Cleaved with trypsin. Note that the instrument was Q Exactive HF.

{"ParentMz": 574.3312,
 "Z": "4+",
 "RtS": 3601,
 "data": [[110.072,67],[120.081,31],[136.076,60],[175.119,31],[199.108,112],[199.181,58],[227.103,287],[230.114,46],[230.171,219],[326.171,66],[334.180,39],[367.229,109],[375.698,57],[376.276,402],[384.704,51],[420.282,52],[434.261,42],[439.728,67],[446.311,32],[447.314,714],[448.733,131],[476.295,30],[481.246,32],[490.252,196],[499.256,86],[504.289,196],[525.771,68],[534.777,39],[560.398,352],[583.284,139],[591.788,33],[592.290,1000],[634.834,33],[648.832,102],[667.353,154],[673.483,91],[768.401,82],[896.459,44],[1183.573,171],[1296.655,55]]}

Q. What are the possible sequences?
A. (+229.16)-HHYTQTADLPEVLLAK(+229.16) - 99%

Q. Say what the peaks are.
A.
  110.07 immonium H
  136.08 immonium Y
  199.11 int PE-CO
  227.10 int PE
  230.11 int TQ
  230.17 whole tag
  326.17 int DLP
  334.18 b3^2+
  367.23 b1
  375.70 b4-H2O^2+
  376.28 y1
  384.70 b4^2+
  439.73 b5-H2O^2+
  447.31 y2
  448.73 b5^2+
  476.30 a2
  490.25 b6-H2O^2+
  499.26 b6^2+
  504.29 b2
  525.77 b7-H2O^2+
  534.78 b7^2+
  560.40 y3
  583.28 b8-H2O^2+
  592.29 b8^2+
  648.83 b9^2+
  667.35 b3
  673.48 y4
  768.40 b4
  896.46 b5
  1183.57 b8
  1296.66 b9

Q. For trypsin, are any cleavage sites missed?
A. Missed cleavages: none.

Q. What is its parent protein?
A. Nebulin-related-anchoring protein (Nrap, Q80XB4), residues 1000 to 1015.

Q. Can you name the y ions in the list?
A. y1, y2, y3 and y4.